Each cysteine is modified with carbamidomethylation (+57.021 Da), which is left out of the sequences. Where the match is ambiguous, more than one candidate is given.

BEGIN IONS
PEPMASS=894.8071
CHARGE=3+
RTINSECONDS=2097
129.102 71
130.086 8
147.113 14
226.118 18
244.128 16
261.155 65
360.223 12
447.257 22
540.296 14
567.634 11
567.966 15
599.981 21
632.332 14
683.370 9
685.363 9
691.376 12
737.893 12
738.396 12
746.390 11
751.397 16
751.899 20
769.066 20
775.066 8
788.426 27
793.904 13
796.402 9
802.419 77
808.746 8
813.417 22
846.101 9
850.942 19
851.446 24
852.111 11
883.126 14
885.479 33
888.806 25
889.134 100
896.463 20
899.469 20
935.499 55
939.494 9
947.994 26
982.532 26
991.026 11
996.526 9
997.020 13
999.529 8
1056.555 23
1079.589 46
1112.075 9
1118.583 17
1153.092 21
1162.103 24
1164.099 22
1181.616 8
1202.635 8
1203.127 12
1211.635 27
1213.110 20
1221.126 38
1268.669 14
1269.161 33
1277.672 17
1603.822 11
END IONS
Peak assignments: y1+ = 147.113; y2+ = 261.155; y3+ = 360.223; y4+ = 447.257; y6+ = 691.376; y7+ = 788.426; y8+ = 885.479; y9+ = 982.532; y10+ = 1079.589; y10++ = 540.296; y13++ = 751.397; y17++ = 935.499; y18++ = 999.529; y19++ = 1056.555; y21++ = 1164.099; y22++ = 1221.126; y23++ = 1277.672; y23+++ = 852.111; b6+ = 685.363; b7+ = 813.417; b11+ = 1181.616; b13++ = 737.893; b14+ = 1603.822; b14++ = 802.419; b15++ = 850.942; b16++ = 899.469; b17++ = 947.994; b18++ = 996.526; b20++ = 1118.583; b21++ = 1162.103; b22++ = 1211.635; b23++ = 1268.669; y1-H2O+ = 129.102; y1-NH3+ = 130.086; y2-NH3+ = 244.128; y18-NH3++ = 991.026; y20-NH3++ = 1112.075; y23-NH3++ = 1269.161; b7-NH3+ = 796.402; b14-NH3++ = 793.904; b17-NH3++ = 939.494; b21-H2O++ = 1153.092; b22-H2O++ = 1202.635; b22-NH3++ = 1203.127; precursor-H2O+++ = 888.806; precursor-NH3+++ = 889.134; QP internal = 226.118; b13++ 13C = 738.396; y13++ 13C = 751.899; b15++ 13C = 851.446; b18++ 13C = 997.020
Candidates:
  KINSQNQPTGIHREPPPPPFSVNK	0.99
Mods: none
Mass error: -1.6 ppm
Residues whose order the peaks leave open: S4-Q5, P8-I11, H12-R13, P19-F20

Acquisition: This sample is of Homo sapiens origin. Digestion enzyme: trypsin. Peptide fragmentation: HCD.